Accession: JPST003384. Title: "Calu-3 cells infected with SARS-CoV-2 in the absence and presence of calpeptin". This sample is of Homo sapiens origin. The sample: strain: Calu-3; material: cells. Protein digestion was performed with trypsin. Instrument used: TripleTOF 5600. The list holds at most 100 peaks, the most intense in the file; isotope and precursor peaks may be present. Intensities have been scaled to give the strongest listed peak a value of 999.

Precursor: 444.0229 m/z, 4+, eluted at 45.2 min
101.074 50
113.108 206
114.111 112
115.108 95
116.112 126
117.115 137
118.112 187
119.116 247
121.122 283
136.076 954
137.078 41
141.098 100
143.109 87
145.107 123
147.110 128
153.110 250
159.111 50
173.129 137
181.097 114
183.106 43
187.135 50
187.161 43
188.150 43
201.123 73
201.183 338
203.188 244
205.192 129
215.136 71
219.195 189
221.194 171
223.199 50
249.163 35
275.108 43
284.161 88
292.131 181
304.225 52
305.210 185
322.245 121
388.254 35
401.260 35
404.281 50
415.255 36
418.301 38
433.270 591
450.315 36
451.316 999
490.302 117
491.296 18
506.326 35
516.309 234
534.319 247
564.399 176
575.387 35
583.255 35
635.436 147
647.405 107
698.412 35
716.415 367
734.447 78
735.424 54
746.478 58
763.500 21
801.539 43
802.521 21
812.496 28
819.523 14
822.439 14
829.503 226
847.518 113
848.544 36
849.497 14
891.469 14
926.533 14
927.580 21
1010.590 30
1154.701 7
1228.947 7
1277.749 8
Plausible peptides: {"[iTRAQ8plex]-QTLSIYQALK[iTRAQ8plex]": "secure, 99%"}
Chemical formula: C67[13C]14H137N19[15N]2O22 | Monoisotopic mass: 1772.0657 Da | Bonds covered: 9 of 9 | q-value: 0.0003 | Species: Homo sapiens
Peak identities: [(113.108, "tag reporter"), (114.111, "tag reporter"), (115.108, "tag reporter"), (116.112, "tag reporter"), (117.115, "tag reporter"), (118.112, "tag reporter"), (119.116, "tag reporter"), (121.122, "tag reporter"), (136.076, "imm Y"), (137.078, "imm Y iso1"), (173.129, "int LS-CO"), (201.123, "int LS"), (292.131, "int YQ"), (305.210, "cleaved tag"), (415.255, "int TLSI"), (433.270, "b1"), (451.316, "y1"), (506.326, "a2"), (516.309, "b2-H2O"), (534.319, "b2"), (564.399, "y2"), (635.436, "y3"), (647.405, "b3"), (716.415, "b4-H2O"), (734.447, "b4"), (746.478, "y4-NH3"), (763.500, "y4"), (819.523, "a5"), (829.503, "b5-H2O"), (847.518, "b5"), (1010.590, "b6")]